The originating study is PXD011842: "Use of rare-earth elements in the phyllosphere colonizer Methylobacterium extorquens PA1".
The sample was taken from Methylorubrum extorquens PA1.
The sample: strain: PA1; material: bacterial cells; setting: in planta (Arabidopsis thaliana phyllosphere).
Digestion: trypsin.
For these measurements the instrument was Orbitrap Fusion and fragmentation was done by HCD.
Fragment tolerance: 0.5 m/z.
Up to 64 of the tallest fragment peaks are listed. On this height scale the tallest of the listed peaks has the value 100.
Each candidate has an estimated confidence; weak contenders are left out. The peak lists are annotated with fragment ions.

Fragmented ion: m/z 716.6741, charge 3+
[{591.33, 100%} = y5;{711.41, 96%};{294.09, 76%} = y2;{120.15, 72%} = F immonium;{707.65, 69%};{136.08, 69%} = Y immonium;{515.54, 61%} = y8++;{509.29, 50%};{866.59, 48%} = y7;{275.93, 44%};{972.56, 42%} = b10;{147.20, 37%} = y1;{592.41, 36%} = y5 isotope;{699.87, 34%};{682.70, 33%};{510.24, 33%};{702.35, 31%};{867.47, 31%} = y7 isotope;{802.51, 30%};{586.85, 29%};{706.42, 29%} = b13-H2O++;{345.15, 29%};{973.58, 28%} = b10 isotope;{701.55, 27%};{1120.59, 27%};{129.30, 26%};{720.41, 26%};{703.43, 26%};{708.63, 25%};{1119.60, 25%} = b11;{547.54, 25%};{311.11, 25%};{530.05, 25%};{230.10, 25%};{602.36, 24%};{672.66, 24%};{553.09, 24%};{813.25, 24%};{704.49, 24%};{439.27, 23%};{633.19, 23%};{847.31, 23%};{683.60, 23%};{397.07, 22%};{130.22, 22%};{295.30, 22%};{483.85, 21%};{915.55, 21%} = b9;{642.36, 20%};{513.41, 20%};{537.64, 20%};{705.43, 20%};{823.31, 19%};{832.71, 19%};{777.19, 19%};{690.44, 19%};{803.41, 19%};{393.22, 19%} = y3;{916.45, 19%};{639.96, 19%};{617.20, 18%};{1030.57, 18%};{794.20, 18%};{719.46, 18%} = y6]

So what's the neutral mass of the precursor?
The calculation (m/z − 1.00728) × 3 returns 2147.000 Da.

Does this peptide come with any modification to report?
Yes - oxidation on M13.

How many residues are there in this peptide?
The peptide is 19 residues long.

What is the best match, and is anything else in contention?
GTREGDLADGFYM(ox)QPTVFK [confident]

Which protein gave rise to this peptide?
Aldehyde dehydrogenase (aldA, A0A1S1P1Q5), residues 374 to 392.

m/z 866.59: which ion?
m/z 866.59 is due to y7, that is, the last 7 residues (MQPTVFK), charge 1+.